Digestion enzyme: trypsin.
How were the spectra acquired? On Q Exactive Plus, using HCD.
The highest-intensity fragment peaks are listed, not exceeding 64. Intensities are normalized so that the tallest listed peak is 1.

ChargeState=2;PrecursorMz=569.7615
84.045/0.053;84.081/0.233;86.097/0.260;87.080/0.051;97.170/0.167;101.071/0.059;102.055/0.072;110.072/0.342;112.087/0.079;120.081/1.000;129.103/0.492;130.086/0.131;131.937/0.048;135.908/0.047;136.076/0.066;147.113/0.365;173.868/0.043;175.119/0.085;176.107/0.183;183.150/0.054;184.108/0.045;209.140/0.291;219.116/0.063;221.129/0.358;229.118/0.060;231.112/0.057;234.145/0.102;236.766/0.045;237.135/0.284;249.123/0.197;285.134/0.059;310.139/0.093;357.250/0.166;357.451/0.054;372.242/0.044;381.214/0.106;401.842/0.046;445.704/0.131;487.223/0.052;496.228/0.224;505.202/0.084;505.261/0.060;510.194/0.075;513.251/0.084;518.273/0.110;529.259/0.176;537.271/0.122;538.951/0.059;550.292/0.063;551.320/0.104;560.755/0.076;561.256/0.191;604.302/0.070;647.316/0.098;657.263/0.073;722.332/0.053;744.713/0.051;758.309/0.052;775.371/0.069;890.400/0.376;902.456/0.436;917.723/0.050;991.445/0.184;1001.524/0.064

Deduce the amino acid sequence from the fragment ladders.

The neutral mass of the precursor (m/z 569.7615, 2+) is 1137.508 Da.

y series, C-terminal end first, starting from the mass of water plus a proton (19.018):
y1 147.113: +128.095 = K
y2 234.145: +87.032 = S
y3 381.214: +147.069 = F
y4 518.273: +137.059 = H
y5 647.316: +129.043 = E
y6 775.371: +128.055 = Q
y7 890.400: +115.029 = D
y8 991.445: +101.045 = T
Delta (MH+ - last y): 147.07 = F

b ions read from the N-terminal end; the starting point is a proton (1.007):
b2 249.123: +248.116 = a mass that would fit F + T
b? 758.309: +509.186 = a gap (residues unknown)
The last b ion falls 362.20 short of MH+ minus water, which corresponds to a gap (residues unknown)

FTDQEHFSK matches; calculated mass 1137.509 Da.

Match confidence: 0.99
Identified fragments: 147.113 y1+, 234.145 y2+, 381.214 y3+, 518.273 y4+, 647.316 y5+, 775.371 y6+, 890.400 y7+, 445.704 y7++, 991.445 y8+, 496.228 y8++, 249.123 b2+, 758.309 b6+, 129.103 y1-H2O+, 130.086 y1-NH3+, 487.223 y8-H2O++, 231.112 b2-H2O+, 221.129 a2+, 560.755 prec-H2O++, 285.134 int HF, 510.194 int DQEH, 84.045 imm E-H2O, 84.081 imm K-NH3, 101.071 imm Q, 102.055 imm E, 110.072 imm H, 120.081 imm F